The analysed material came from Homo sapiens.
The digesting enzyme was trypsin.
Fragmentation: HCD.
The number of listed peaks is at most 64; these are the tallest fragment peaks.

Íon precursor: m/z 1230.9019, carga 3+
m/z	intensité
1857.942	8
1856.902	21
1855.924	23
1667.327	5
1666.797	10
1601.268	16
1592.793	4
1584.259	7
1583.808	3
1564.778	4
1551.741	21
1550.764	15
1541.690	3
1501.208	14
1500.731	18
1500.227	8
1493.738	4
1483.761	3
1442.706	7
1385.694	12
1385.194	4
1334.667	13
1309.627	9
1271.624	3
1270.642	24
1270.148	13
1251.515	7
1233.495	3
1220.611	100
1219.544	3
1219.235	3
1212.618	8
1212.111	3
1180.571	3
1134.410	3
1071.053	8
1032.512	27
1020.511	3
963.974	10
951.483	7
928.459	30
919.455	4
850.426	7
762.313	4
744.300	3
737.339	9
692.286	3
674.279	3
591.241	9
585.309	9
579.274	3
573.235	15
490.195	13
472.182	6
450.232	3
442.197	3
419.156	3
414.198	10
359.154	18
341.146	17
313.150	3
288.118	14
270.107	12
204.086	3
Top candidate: ADTAMTTDDTEVPAMTLAPGHAALETQTLSAETSSR [very likely, 90%]
PTMs: none | Monoisotopic mass: 3689.7036 Da | Mass error: -5.4 ppm | Neutral mass: 3689.684 Da | Residues whose order the peaks leave open: A1-T3, P13-M15, P19-H21, A23-L24, T26-Q27, S30-A31, T33-R36
Labelled peaks: 270.107: b3-H2O, 288.118: b3, 341.146: b4-H2O, 359.154: b4, 419.156: int DTAM, 450.232: y4, 472.182: b5-H2O, 490.195: b5, 573.235: b6-H2O, 579.274: y5, 585.309: int PAMTLA, 591.241: b6, 674.279: b7-H2O, 692.286: b7, 737.339: y7, 850.426: y8, 919.455: y18-H2O 2+, 928.459: y18 2+, 951.483: y9, 963.974: y19 2+, 1020.511: y20 2+, 1071.053: y21 2+, 1134.410: b11-H2O, 1180.571: y11, 1212.111: y24-NH3 2+, 1212.618: y24-NH3 2+ isotope, 1220.611: y24 2+, 1233.495: b12-H2O, 1251.515: b12, 1270.148: y25 2+, 1270.642: y25 2+ isotope, 1309.627: y12, 1334.667: y26 2+, 1385.194: y27 2+, 1442.706: y28 2+, 1493.738: y14, 1500.227: y29 2+, 1500.731: y29 2+ isotope, 1550.764: y30 2+, 1564.778: y15, 1601.268: y31 2+, 1666.797: y32 2+, 1855.924: y18